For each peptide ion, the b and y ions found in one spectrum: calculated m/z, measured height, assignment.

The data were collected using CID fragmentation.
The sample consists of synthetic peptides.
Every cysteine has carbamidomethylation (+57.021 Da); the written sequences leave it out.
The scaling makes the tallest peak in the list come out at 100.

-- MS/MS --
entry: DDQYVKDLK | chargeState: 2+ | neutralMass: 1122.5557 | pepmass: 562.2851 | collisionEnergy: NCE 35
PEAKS
977.457=8 [b8]
893.509=1 [y7]
864.373=100 [b7]
765.451=13 [y6]
749.346=5 [b6]
621.251=7 [b5]
602.387=8 [y5]
522.183=8 [b4]
504.772=22 [y8++]
503.319=6 [y4]
447.258=16 [y7++]
375.224=6 [y3]
359.120=5 [b3]
260.197=49 [y2]
231.061=2 [b2]

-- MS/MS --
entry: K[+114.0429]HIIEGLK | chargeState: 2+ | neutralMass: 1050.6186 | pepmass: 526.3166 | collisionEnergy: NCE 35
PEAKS
905.520=56 [b7]
809.488=35 [y7]
792.436=15 [b6]
735.415=46 [b5]
672.429=100 [y6]
606.372=23 [b4]
559.345=58 [y5]
493.288=39 [b3]
453.264=7 [b7++]
446.261=29 [y4]
405.248=21 [y7++]
396.722=2 [b6++]
380.204=65 [b2]
317.218=50 [y3]
260.197=5 [y2]

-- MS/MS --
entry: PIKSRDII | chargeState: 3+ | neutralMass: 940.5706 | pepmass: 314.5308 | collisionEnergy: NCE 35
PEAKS
422.766=38 [y7++]
405.745=100 [b7++]
366.224=19 [y6++]
349.203=100 [b6++]
291.690=5 [b5++]
245.186=16 [y2]
211.144=16 [b2]
132.102=24 [y1]

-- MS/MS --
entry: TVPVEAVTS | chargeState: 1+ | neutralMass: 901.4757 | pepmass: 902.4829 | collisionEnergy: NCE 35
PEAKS
797.440=20 [b8]
702.367=100 [y7]
696.393=31 [b7]
597.324=29 [b6]
526.287=2 [b5]
506.246=4 [y5]
397.245=17 [b4]

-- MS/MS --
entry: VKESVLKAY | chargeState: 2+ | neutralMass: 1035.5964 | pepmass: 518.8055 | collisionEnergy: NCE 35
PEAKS
937.535=2 [y8]
855.530=9 [b8]
809.440=100 [y7]
784.493=37 [b7]
680.398=37 [y6]
656.398=21 [b6]
593.366=9 [y5]
543.314=11 [b5]
494.297=21 [y4]
469.271=36 [y8++]
444.245=10 [b4]
428.269=26 [b8++]
405.224=6 [y7++]
392.750=4 [b7++]
381.213=15 [y3]
357.213=17 [b3]
340.703=1 [y6++]
328.703=1 [b6++]
253.118=15 [y2]
228.171=24 [b2]
182.081=10 [y1]

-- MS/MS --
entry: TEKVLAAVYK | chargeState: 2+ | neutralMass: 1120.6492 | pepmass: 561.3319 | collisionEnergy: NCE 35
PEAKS
975.551=8 [b9]
891.566=32 [y8]
812.488=15 [b8]
763.471=74 [y7]
713.419=5 [b7]
664.403=88 [y6]
642.382=5 [b6]
571.345=7 [b5]
551.319=43 [y5]
510.808=7 [y9++]
488.279=2 [b9++]
480.282=10 [y4]
458.261=42 [b4]
446.287=100 [y8++]
409.245=5 [y3]
359.193=11 [b3]
357.213=1 [b7++]
310.176=18 [y2]
231.098=10 [b2]

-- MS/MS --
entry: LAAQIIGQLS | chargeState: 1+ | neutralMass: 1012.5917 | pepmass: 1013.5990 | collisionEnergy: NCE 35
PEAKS
908.556=100 [b9]
829.478=3 [y8]
795.472=41 [b8]
758.441=2 [y7]
667.414=6 [b7]
630.382=3 [y6]
610.392=12 [b6]
517.298=3 [y5]
497.308=7 [b5]
384.224=2 [b4]

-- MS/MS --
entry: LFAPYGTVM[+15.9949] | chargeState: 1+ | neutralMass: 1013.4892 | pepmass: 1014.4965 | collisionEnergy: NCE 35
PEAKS
901.412=1 [y8]
849.451=67 [b8]
754.344=92 [y7]
750.382=21 [b7]
683.307=100 [y6]
649.334=10 [b6]
592.313=9 [b5]
586.254=4 [y5]
423.191=4 [y4]
332.197=1 [b3]

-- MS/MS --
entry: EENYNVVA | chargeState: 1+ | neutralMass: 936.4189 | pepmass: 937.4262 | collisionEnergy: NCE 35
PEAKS
848.378=74 [b7]
749.310=100 [b6]
679.341=2 [y6]
650.242=6 [b5]
565.298=1 [y5]
536.199=4 [b4]
373.135=2 [b3]

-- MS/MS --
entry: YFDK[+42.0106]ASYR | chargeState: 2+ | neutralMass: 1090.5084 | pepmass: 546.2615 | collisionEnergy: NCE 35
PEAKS
928.452=7 [y7]
917.404=1 [b7]
781.384=100 [y6]
754.341=4 [b6]
667.309=15 [b5]
666.357=14 [y5]
596.271=12 [b4]
496.251=30 [y4]
464.730=9 [y7++]
426.166=11 [b3]
425.214=27 [y3]
391.196=5 [y6++]
338.182=12 [y2]
311.139=20 [b2]
175.119=2 [y1]